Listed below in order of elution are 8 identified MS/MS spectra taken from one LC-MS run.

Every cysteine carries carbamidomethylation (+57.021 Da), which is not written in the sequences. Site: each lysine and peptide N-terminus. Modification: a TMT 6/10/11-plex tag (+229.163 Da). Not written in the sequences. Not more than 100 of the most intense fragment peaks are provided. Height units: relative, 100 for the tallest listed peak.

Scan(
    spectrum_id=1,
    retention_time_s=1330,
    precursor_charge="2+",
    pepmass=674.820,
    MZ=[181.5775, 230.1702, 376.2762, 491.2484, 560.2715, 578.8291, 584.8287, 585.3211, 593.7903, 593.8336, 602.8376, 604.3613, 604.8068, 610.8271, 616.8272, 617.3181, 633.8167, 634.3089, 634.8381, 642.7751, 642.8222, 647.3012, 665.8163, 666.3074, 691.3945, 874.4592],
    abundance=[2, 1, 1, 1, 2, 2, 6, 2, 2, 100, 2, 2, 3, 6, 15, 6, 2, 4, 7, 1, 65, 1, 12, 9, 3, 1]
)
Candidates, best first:
* M(ox)NS(ph)SNNK	fairly high, 85%
Share of listed intensity explained: 38%; Cleavages seen: 4 of 6; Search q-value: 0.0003
Labelled peaks:
intact tag 230.1702
y1 376.2762
b2 491.2484
b3-H3PO4 560.2715
y3 604.3613
precursor-CH4SO(2+) 642.8222
b4-H3PO4 647.3012
precursor-H2O(2+) 665.8163
precursor-NH3(2+) 666.3074
y4 691.3945
y6-H3PO4 874.4592

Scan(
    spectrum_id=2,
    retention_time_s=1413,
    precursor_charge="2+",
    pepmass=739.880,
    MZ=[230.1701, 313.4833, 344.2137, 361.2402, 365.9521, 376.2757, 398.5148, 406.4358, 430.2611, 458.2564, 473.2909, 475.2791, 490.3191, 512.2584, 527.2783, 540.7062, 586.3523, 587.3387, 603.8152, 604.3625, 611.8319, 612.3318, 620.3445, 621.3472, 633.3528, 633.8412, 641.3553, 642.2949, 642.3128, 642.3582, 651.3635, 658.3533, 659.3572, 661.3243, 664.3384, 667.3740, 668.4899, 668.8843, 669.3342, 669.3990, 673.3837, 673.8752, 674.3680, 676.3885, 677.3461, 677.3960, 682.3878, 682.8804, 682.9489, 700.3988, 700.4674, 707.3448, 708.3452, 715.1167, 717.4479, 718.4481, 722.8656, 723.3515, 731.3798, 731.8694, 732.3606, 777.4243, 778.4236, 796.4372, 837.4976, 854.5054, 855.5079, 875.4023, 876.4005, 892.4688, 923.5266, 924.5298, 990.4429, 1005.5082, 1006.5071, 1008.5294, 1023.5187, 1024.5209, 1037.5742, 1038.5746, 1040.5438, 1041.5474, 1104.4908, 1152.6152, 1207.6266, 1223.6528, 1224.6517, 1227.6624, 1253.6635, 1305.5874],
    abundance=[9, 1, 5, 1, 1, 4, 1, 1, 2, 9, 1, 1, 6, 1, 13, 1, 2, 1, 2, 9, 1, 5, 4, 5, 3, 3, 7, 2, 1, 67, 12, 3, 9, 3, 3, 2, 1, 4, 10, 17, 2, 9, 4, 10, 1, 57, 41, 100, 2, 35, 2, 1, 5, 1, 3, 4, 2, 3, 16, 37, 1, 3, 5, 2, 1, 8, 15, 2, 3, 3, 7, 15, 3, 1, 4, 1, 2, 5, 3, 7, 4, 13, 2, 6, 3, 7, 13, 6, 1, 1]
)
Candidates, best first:
* NNS(ph)HINNK	fairly high, 90%
Share of listed intensity explained: 13%; Cleavages seen: 7 of 7; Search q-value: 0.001
Labelled peaks:
intact tag 230.1701
b1 344.2137
y1 376.2757
a2 430.2611
b2 458.2564
y2-NH3 473.2909
y2 490.3191
b3-H3PO4 527.2783
y3-H2O 586.3523
y3-NH3 587.3387
y3 604.3625
b4-H3PO4 664.3384
y4 717.4479
b5-H3PO4 777.4243
y5 854.5054
b5 875.4023
y6-H3PO4 923.5266
b7-H3PO4 1005.5082
y7-H3PO4 1037.5742

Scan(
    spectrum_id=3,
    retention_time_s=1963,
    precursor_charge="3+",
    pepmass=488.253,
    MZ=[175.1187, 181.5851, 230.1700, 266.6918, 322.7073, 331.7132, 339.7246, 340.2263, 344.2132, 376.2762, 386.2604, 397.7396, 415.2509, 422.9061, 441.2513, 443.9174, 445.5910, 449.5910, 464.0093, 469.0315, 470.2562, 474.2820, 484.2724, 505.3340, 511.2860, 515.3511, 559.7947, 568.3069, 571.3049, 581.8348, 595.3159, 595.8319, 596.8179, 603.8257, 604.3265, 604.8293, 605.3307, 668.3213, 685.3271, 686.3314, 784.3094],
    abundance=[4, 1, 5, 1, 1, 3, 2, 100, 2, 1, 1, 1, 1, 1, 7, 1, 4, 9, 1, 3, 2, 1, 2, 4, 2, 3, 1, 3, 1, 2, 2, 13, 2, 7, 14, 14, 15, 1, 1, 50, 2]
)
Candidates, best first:
* NAS(ph)SDFKR	fairly high, 90%
* NASS(ph)DFKR	very low, 5%
Share of listed intensity explained: 69%; Cleavages seen: 7 of 7; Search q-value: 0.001
Labelled peaks, assuming the first:
y1 175.1187
intact tag 230.1700
y2(2+) 266.6918
y3-NH3(2+) 331.7132
y3(2+) 340.2263
b1 344.2132
y4(2+) 397.7396
b2 415.2509
y5(2+) 441.2513
b3-H3PO4 484.2724
internal-FK 505.3340
y7-H3PO4(2+) 511.2860
y2-NH3 515.3511
b4-H3PO4 571.3049
b7-H3PO4(2+) 595.8319
b5-H3PO4 686.3314
b5 784.3094

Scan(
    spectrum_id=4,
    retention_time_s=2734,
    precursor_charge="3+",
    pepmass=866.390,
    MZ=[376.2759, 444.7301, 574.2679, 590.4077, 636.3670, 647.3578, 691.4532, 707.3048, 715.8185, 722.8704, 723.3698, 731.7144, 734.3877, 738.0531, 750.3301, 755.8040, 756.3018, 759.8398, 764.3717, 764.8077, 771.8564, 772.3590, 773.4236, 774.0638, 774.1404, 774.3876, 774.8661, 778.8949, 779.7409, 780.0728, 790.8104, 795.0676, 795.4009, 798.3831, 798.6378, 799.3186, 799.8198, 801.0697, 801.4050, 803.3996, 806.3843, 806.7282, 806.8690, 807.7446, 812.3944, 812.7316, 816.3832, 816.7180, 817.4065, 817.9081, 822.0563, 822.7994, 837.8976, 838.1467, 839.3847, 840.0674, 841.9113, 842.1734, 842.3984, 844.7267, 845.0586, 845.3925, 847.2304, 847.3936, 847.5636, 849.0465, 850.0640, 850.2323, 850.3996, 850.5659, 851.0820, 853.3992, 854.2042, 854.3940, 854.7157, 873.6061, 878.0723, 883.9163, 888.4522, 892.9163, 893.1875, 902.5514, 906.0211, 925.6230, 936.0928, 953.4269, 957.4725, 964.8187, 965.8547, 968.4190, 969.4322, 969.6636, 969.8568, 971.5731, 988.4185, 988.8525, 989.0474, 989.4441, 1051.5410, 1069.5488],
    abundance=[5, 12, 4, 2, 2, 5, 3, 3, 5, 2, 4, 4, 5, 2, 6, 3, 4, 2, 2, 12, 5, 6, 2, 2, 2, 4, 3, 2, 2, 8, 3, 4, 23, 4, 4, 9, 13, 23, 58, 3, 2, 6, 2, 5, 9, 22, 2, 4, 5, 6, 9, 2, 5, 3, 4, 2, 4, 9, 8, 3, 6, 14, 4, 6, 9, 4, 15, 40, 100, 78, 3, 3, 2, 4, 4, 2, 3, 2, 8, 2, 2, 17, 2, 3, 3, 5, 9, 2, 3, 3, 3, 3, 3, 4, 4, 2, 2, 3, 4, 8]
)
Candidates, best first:
* RSYHDS(ph)PM(ox)NDS(ph)PNTTLK	high, 99%
Share of listed intensity explained: 21%; Cleavages seen: 9 of 16; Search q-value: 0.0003
Labelled peaks:
y1 376.2759
b5(2+) 444.7301
y3 590.4077
b3 636.3670
y4 691.4532
b10-H3PO4(2+) 715.8185
y11-H3PO4(2+) 722.8704
y11-H3PO4(2+) isotope 723.3698
b10-H2O(2+) 755.8040
b10-NH3(2+) 756.3018
b10(2+) 764.8077
y11(2+) 771.8564
y11(2+) isotope 772.3590
b4 773.4236
b11-H3PO4(2+) 799.3186
b11-H3PO4(2+) isotope 799.8198
precursor-CH4SO(3+) 845.0586
precursor-CH4SO(3+) isotope 845.3925
b5 888.4522
y6 902.5514
b6-H3PO4 957.4725
y7-H3PO4 971.5731
y7-H2O 1051.5410
y7 1069.5488

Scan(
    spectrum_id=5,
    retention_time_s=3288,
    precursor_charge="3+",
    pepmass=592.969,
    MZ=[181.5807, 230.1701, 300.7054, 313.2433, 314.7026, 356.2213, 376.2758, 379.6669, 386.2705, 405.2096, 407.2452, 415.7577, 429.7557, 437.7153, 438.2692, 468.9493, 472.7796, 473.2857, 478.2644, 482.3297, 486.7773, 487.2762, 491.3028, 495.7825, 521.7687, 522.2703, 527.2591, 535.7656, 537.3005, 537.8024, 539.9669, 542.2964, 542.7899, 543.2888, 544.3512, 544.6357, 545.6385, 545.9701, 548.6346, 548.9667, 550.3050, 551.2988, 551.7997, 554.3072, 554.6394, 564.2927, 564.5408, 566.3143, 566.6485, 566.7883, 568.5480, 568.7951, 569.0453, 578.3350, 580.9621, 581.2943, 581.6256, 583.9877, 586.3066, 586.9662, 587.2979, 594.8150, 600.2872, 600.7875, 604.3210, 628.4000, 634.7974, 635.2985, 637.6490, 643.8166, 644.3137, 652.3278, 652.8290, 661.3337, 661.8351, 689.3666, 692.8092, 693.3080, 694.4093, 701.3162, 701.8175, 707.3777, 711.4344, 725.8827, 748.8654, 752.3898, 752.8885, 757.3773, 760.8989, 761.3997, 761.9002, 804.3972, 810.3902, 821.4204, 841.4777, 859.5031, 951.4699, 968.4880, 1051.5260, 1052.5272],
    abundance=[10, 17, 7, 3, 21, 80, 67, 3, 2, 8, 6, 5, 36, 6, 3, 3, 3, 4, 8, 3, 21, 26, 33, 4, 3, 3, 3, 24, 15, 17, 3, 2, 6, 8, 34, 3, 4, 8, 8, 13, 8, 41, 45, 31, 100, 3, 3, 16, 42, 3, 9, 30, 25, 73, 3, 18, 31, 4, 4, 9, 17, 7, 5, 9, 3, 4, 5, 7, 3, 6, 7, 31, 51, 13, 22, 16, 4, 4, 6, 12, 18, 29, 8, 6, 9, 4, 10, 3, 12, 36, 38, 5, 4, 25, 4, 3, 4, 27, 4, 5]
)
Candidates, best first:
* RLET(ph)FNESDK	high, 99%
Share of listed intensity explained: 49%; Cleavages seen: 8 of 9; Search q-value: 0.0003
Labelled peaks:
intact tag 230.1701
b3(2+) 314.7026
b4-H3PO4(2+) 356.2213
y1 376.2758
b1 386.2705
b4(2+) 405.2096
b5-H3PO4(2+) 429.7557
b2-NH3 482.3297
b6-H3PO4(2+) 486.7773
b6-H3PO4(2+) isotope 487.2762
y2 491.3028
b6(2+) 535.7656
b7-H3PO4(2+) 551.2988
b7-H3PO4(2+) isotope 551.7997
y3 578.3350
precursor-H2O(3+) 586.9662
precursor-NH3(3+) 587.2979
b8-H3PO4(2+) 594.8150
b7(2+) 600.2872
b3 628.4000
b8-H2O(2+) 634.7974
b8-H2O(2+) isotope 635.2985
b9-H3PO4(2+) 652.3278
y4-H2O 689.3666
b9-NH3(2+) 692.8092
b9-NH3(2+) isotope 693.3080
b9(2+) 701.3162
b9(2+) isotope 701.8175
y4 707.3777
b4-H3PO4 711.4344
y5-NH3 804.3972
y5 821.4204
y6-NH3 951.4699
y6 968.4880
y7-H3PO4 1051.5260
y7-H3PO4 isotope 1052.5272

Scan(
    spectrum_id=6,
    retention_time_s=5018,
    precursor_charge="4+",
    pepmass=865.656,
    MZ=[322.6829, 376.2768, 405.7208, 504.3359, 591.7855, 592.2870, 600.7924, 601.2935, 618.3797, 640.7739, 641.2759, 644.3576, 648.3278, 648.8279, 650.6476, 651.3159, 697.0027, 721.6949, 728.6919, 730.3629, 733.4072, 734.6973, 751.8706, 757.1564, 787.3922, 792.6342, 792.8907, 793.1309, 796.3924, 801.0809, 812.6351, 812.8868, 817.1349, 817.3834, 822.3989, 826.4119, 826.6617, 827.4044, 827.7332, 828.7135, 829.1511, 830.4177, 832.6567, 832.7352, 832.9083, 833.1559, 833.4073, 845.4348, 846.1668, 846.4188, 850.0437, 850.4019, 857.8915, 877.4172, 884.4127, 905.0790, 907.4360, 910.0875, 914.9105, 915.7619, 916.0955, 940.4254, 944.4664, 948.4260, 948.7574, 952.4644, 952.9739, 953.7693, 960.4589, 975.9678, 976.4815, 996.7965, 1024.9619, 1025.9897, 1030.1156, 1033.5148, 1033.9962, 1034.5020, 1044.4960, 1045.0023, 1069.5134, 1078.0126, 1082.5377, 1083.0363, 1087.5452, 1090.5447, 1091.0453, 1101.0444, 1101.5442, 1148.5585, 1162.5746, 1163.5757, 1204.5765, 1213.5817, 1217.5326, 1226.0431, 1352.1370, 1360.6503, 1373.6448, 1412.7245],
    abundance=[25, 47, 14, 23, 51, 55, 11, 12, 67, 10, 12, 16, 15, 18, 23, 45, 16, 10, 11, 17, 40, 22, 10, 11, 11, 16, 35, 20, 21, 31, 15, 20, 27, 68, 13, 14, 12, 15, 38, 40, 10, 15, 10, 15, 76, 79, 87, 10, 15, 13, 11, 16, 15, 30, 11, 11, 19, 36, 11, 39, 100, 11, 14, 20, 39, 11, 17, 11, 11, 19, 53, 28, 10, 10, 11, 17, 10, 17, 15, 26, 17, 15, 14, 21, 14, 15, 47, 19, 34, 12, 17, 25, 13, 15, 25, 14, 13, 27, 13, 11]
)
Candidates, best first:
* REEPS(ph)QEDLYGYRDHIWNEDNQK	high, 99%
Share of listed intensity explained: 24%; Cleavages seen: 11 of 22; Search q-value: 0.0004
Labelled peaks:
b3(2+) 322.6829
y1 376.2768
b5-H3PO4(2+) 405.7208
y2 504.3359
b8-H3PO4(2+) 591.7855
b8-H3PO4(2+) isotope 592.2870
y3 618.3797
b8(2+) 640.7739
b8(2+) isotope 641.2759
b3 644.3576
b9-H3PO4(2+) 648.3278
b9-H3PO4(2+) isotope 648.8279
y4 733.4072
b17(3+) 828.7135
y13(2+) 952.4644
y13(2+) isotope 952.9739
y14(2+) 1033.9962
y14(2+) isotope 1034.5020
y15(2+) 1090.5447
y7 1162.5746
y7 isotope 1163.5757
y9 1412.7245

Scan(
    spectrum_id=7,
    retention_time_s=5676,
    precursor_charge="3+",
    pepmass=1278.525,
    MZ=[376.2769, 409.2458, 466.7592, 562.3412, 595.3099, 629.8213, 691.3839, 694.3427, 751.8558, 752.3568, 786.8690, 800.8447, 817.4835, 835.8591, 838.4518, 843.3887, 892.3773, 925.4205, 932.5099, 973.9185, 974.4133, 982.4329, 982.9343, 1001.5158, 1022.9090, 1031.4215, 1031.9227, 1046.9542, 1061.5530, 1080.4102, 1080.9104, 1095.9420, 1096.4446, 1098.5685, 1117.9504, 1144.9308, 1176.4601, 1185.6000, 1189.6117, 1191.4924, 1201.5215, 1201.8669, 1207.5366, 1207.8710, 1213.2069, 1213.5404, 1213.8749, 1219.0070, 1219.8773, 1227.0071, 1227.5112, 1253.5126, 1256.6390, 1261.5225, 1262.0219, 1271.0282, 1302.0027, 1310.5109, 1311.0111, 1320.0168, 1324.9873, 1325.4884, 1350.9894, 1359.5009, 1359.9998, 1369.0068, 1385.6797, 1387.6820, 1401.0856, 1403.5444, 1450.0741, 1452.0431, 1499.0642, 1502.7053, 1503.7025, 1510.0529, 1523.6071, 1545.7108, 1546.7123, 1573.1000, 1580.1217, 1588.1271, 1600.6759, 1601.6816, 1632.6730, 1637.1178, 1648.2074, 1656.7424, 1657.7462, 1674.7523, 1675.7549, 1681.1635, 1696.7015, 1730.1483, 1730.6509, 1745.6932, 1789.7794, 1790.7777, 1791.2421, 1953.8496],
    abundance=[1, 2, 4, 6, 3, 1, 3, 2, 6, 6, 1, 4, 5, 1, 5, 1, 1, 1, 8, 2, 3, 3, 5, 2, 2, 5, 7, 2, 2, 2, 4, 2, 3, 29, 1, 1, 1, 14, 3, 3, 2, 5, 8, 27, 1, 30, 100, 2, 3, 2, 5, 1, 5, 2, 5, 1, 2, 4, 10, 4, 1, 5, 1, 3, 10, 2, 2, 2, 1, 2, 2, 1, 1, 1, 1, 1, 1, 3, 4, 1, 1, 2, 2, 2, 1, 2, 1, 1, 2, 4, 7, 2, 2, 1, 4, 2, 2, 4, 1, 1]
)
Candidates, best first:
* DKDDEQS(ph)EDS(ph)NYDECEASPYFEGEK	fairly high, 95%
Share of listed intensity explained: 40%; Cleavages seen: 17 of 24; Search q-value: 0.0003
Labelled peaks:
y1 376.2769
b3(2+) 409.2458
b4(2+) 466.7592
y3 562.3412
b6(2+) 595.3099
b7-H3PO4(2+) 629.8213
y4 691.3839
b8-H3PO4(2+) 694.3427
b9-H3PO4(2+) 751.8558
b9-H3PO4(2+) isotope 752.3568
b9(2+) 800.8447
b3 817.4835
y5 838.4518
b11-H3PO4(2+) 892.3773
b4 932.5099
y6 1001.5158
b13-H3PO4(2+) 1031.4215
b13-H3PO4(2+) isotope 1031.9227
b5 1061.5530
b13(2+) 1080.4102
b13(2+) isotope 1080.9104
b14-H3PO4(2+) 1095.9420
b14-H3PO4(2+) isotope 1096.4446
y7 1098.5685
b14(2+) 1144.9308
y8 1185.6000
b6 1189.6117
y9 1256.6390
b17(2+) 1324.9873
b18-H2O(2+) 1359.5009
b18-NH3(2+) 1359.9998
y10 1385.6797
b8-H3PO4 1387.6820
b9-H3PO4 1502.7053
b9-H3PO4 isotope 1503.7025
y11 1545.7108
y11 isotope 1546.7123
b9 1600.6759
b9 isotope 1601.6816
y12-H2O 1656.7424
y12-H2O isotope 1657.7462
y12 1674.7523
y12 isotope 1675.7549
y13 1789.7794
y13 isotope 1790.7777

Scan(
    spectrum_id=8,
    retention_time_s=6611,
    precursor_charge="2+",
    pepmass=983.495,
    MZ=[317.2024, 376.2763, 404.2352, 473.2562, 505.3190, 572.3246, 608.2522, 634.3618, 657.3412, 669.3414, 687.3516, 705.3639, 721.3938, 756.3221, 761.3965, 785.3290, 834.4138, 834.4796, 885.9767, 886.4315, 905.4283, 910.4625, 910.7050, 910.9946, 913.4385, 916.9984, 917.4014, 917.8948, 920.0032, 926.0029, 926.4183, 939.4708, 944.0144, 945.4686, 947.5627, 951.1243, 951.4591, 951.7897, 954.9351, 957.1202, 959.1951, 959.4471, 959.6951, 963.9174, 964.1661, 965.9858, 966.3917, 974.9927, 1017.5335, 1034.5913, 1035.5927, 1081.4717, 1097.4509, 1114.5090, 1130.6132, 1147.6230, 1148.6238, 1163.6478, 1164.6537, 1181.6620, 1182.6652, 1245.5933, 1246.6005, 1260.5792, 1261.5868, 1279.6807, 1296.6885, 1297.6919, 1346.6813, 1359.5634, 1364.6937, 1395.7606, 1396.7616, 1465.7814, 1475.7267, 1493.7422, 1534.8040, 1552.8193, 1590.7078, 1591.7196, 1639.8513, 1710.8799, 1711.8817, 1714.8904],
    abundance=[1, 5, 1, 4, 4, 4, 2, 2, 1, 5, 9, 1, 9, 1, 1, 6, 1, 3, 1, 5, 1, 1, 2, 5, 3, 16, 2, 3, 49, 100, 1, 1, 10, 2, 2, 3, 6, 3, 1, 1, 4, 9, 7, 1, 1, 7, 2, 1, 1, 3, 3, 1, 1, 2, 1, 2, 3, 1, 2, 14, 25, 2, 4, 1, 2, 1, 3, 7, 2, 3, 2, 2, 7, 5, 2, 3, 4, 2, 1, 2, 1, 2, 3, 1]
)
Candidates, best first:
* SSS(ph)VDFSLISEEK	fairly high, 95%
Share of listed intensity explained: 20%; Cleavages seen: 12 of 12; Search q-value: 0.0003
Labelled peaks:
b1 317.2024
y1 376.2763
b2 404.2352
b3-H3PO4 473.2562
y2 505.3190
b4-H3PO4 572.3246
y3 634.3618
b5-H3PO4 687.3516
y4 721.3938
b5 785.3290
b6-H3PO4 834.4138
y5 834.4796
y6 947.5627
y7 1034.5913
y7 isotope 1035.5927
b8-H2O 1114.5090
b9-H3PO4 1147.6230
y8-H2O 1163.6478
y8-H2O isotope 1164.6537
y8 1181.6620
b9 1245.5933
y9 1296.6885
y10 1395.7606
b12 1590.7078
b12 isotope 1591.7196

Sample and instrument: organism=Plasmodium falciparum 3D7. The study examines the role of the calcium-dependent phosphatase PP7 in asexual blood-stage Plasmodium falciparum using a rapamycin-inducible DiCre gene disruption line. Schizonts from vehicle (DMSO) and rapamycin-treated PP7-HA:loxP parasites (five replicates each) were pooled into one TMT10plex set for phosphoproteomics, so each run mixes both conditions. The sample: strain: 3D7 DiCre PP7-HA:loxP; material: schizonts (saponin-lysed parasite pellet); medium: RPMI 1640 with Albumax II in human erythrocytes; extract: SMOAC phosphopeptide enrichment, basic reversed-phase fractionation; tmt channels: vehicle (DMSO) vs rapamycin-induced PP7 disruption, 5 each; fraction: fraction 4. Proteins were proteolysed with trypsin. Which instrument and fragmentation? Orbitrap Eclipse and CID.